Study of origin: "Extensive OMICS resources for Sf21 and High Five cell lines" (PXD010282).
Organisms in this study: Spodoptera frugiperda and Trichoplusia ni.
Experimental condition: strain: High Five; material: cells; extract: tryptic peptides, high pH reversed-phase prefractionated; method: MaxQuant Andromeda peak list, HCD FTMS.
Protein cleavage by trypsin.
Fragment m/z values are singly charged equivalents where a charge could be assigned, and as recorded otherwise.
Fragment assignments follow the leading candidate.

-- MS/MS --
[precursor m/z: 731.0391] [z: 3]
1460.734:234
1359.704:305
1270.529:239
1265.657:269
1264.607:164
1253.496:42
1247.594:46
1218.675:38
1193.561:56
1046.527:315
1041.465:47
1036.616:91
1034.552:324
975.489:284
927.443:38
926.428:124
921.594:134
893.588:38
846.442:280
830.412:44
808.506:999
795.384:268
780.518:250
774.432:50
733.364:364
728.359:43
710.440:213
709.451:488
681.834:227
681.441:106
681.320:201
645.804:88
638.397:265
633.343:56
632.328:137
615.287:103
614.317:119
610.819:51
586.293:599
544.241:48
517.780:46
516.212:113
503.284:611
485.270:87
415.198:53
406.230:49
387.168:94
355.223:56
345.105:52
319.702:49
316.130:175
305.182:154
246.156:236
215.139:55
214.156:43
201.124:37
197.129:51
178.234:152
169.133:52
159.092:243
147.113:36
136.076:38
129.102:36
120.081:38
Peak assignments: 147.11 -> y1 | 305.18 -> y3 | 406.23 -> y4 | 503.28 -> y5 | 632.33 -> y6 | 795.38 -> y7 | 926.43 -> y8 | 1041.47 -> y9 | 1270.53 -> y11 | 638.40 -> b6 | 319.70 -> b6^2+ | 355.22 -> b7^2+ | 808.51 -> b8 | 921.59 -> b9 | 1036.62 -> b10 | 633.34 -> b12^2+ | 129.10 -> y1-H2O | 485.27 -> y5-H2O | 614.32 -> y6-H2O | 1253.50 -> y11-NH3 | 345.11 -> internal-DND | 136.08 -> Imm-Y
ID: RPISIAAVIDNDMYEPTTGK (prob. 99%)
PTMs: none | Elemental formula: C95H155N25O32S | Precursor error: -1.6 ppm | Explained intensity: 36% | Bonds covered: 13 of 19 | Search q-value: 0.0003 | Protein match: Uncharacterized protein LOC113494126 isoform X1 (LOC113494126, A0A7E5VIJ3) | Location: 4240-4259 | Protein's organism: Trichoplusia ni | Residues whose order the peaks leave open: R1-A6, T18-G19